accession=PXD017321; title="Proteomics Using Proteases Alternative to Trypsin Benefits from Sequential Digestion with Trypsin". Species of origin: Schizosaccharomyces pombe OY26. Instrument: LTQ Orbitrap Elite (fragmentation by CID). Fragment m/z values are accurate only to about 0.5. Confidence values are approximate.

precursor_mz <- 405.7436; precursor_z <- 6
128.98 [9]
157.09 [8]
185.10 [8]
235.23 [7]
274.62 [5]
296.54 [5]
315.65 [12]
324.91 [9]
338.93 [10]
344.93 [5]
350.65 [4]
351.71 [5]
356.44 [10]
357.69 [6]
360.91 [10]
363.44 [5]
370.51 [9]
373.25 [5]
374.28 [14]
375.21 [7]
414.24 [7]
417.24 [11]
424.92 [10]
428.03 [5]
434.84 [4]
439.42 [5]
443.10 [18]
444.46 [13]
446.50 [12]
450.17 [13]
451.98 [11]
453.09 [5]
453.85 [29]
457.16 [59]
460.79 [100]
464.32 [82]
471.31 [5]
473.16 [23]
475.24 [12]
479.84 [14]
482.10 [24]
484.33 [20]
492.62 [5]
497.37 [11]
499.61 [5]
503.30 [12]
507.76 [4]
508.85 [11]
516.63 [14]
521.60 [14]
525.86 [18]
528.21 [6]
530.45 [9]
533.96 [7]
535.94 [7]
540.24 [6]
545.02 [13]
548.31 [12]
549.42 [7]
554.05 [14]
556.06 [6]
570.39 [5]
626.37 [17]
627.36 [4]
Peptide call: LAKALTSKGVKLLGSGGTAKMIRE
ID confidence: 0.99
Modifications: none
Elemental formula: C106H193N31O31S
Precursor error: -0.8 ppm
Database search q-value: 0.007
Species: Schizosaccharomyces pombe
Measured neutral mass: 2428.418 Da
Residues whose order the peaks leave open: L1-A2, K3-L5, T6-G17, T18-A19, I22-E24
Matched peaks: 417.24 is y3 | 548.31 is y4 | 338.93 is y5²⁺ | 424.92 is y7²⁺ | 185.10 is b2 | 497.37 is b5 | 157.09 is a2 or b3²⁺